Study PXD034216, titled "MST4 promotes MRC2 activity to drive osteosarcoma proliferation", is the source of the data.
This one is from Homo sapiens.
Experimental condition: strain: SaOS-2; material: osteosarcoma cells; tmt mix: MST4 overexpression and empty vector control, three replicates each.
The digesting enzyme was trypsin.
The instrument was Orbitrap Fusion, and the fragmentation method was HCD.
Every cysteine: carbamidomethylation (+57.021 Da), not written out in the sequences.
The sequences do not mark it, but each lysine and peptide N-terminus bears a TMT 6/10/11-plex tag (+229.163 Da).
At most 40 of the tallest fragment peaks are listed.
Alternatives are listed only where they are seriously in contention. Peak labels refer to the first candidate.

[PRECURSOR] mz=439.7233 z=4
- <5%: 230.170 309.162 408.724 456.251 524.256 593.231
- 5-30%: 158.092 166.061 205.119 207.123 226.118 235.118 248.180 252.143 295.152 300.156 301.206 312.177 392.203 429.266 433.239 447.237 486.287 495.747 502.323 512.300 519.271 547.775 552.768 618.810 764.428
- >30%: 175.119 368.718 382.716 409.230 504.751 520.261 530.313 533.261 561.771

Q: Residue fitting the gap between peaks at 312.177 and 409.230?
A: The two peaks differ by 97.053; this matches proline (P), residue mass 97.053.

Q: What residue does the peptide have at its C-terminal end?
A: Arginine, symbol R.

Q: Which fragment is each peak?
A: y1 = 175.119 | y2 = 312.177 | y3 = 409.230 | y3++ = 205.119 | b1 = 301.206 | b2 = 429.266 | b3 = 530.313 | b5 = 764.428 | b5++ = 382.716 | b6++ = 447.237 | b7++ = 504.751 | b8++ = 533.261 | b9++ = 561.771 | y1-NH3 = 158.092 | y2-NH3 = 295.152 | y3-NH3 = 392.203 | y4-NH3 = 520.261 | y5-NH3++ = 309.162 | b3-H2O = 512.300 | b7-H2O++ = 495.747 | b8-H2O++ = 524.256 | b9-H2O++ = 552.768 | a3 = 502.323 | internal PH-CO = 207.123 | internal PQ = 226.118 | internal PH = 235.118 | internal PHEDGG = 593.231 | cleaved tag = 230.170

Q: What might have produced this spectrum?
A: AQTPHEDGGPQPHR
Posterior probability: 0.99
Competing matches: none close

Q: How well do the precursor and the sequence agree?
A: The calculated m/z comes out at 439.7236, for an error of -0.6 ppm.